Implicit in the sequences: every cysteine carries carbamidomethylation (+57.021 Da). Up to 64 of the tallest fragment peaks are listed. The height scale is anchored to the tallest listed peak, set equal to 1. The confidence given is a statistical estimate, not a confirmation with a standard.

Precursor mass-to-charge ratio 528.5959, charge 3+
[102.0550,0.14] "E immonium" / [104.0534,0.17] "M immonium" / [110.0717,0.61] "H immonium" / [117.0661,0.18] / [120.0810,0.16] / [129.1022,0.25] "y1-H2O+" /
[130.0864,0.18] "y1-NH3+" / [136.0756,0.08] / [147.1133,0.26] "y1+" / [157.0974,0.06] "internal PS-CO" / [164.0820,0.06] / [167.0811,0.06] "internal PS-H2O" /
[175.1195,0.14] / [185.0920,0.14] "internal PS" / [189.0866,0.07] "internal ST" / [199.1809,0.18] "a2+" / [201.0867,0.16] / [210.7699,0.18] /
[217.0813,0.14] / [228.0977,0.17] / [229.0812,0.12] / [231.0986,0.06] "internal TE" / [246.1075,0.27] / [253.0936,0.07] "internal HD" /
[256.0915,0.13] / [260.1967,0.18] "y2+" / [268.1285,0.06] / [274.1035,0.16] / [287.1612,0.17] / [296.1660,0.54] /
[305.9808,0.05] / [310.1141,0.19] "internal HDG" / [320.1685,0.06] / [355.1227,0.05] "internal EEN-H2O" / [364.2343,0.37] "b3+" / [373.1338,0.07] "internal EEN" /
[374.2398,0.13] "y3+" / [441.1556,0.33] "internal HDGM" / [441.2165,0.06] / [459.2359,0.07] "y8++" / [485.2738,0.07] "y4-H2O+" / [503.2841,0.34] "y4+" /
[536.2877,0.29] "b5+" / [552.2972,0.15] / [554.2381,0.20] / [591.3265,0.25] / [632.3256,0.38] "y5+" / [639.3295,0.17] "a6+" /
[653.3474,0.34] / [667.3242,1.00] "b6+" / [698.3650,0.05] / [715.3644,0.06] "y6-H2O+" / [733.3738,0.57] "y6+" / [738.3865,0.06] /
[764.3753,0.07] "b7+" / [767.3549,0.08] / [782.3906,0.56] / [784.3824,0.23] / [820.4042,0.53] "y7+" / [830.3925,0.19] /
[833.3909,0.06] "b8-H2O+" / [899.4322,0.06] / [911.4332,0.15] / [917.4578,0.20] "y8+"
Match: LLHDGMPSTEENLK
Probability correct: 0.99
Also possible: none
Mods: none | Molecular formula: C67H110N18O24S | Calculated monoisotopic mass: 1582.7661 Da | Mass error: -0.1 ppm | Matched intensity: 59% | Taxon: Clostridioides difficile | Measured neutral mass: 1582.766 Da

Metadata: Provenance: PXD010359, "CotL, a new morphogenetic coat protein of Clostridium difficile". The analysed material came from Clostridioides difficile 630. Experimental condition: strain: 630; material: spores; extract: total spore proteins, urea 8 M. Digestion: trypsin. Acquisition details: instrument Q Exactive HF, fragmentation HCD.